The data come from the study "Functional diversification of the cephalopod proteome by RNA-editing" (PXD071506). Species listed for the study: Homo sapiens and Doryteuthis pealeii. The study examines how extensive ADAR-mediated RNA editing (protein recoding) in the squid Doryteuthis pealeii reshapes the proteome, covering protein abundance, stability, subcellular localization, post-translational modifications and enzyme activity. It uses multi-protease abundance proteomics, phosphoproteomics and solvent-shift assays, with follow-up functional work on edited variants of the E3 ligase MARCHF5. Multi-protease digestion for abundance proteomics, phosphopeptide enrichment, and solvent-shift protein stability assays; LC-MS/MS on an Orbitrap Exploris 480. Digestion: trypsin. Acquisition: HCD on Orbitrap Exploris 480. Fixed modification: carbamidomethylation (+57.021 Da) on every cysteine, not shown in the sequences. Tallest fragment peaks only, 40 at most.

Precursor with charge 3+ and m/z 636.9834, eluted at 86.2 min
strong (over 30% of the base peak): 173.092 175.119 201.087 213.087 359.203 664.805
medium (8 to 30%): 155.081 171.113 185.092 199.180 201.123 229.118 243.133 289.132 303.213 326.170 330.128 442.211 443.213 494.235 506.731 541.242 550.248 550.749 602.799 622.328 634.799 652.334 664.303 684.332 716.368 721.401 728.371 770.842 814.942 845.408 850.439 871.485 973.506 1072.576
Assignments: 175.119 y1; 494.235 y4; 622.328 y5; 721.401 y6; 850.439 y7; 634.799 y11^2; 684.332 y12^2; 201.087 b2; 330.128 b3; 443.213 b4; 602.799 y11-CH4SO^2; 652.334 y12-CH4SO^2; 173.092 a2
Rank 1: AEELVVGDM[Oxidation]VEVKFGDR, probability 99%
Mods: oxidation on M9
Formula: C82H133N21O29S
Calculated monoisotopic mass: 1907.9299 Da
Precursor error: -0.8 ppm
Bonds covered: 10 of 16
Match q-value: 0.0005